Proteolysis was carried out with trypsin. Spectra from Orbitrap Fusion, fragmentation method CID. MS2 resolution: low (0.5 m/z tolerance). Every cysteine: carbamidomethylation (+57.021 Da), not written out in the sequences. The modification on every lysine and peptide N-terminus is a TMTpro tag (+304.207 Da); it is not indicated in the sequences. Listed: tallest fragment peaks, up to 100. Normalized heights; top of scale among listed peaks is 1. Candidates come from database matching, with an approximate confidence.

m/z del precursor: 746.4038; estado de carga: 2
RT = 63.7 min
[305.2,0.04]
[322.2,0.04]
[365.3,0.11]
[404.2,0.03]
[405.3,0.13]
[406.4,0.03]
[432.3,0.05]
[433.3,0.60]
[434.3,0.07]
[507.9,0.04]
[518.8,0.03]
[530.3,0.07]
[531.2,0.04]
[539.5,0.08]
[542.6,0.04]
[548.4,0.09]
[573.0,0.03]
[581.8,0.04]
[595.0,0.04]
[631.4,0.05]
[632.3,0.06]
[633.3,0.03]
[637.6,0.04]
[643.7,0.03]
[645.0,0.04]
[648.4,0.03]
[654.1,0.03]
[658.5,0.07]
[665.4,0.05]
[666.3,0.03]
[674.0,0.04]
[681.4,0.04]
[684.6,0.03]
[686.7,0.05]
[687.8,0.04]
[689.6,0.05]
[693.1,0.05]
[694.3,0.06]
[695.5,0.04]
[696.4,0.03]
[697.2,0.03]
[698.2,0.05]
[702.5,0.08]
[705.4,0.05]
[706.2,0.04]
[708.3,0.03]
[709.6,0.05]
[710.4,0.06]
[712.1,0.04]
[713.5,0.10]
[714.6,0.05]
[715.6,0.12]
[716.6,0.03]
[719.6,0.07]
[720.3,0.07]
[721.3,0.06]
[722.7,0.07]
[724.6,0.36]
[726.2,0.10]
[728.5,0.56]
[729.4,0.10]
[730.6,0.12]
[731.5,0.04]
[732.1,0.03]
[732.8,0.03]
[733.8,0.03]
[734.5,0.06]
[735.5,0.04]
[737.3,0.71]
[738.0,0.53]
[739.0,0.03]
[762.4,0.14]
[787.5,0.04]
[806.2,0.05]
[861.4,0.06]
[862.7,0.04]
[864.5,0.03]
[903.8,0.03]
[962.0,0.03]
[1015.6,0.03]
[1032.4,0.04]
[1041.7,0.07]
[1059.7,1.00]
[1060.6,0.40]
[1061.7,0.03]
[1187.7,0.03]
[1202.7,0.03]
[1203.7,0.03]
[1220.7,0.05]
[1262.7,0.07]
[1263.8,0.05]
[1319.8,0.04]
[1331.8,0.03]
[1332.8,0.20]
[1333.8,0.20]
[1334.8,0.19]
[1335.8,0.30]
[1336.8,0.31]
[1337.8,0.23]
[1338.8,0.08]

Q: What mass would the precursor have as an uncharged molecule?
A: 1490.793 Da. Working: subtract the proton mass 1.00728 from the m/z, then multiply by 2.

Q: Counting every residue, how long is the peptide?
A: Residues: 12.

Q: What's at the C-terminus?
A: That is arginine (R).

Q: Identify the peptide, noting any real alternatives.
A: QPTVGGTSSTPR, 0.99

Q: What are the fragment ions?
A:
405.3,a(1)
433.3,b(1)
434.3,b(1) isotope
648.4,y(6)
702.5,a(4)
705.4,y(7)
713.5,b(4)-NH3
714.6,b(4)-NH3 isotope
730.6,b(4)
731.5,b(4) isotope
737.3,precursor-H2O++
762.4,y(8)
787.5,b(5)
861.4,y(9)
1015.6,b(8)-NH3
1059.7,y(11)
1060.6,y(11) isotope
1202.7,b(10)-H2O
1220.7,b(10)

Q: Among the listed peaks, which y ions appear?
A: y6, y7, y8, y9 and y11.

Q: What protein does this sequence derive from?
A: AT-rich interactive domain-containing protein 2 (ARID2, Q68CP9), residues 1717 to 1728.

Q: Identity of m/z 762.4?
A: m/z 762.4 = y(8); the last 8 residues (GGTSSTPR), charge 1+.

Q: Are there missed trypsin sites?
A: Missed sites: 0.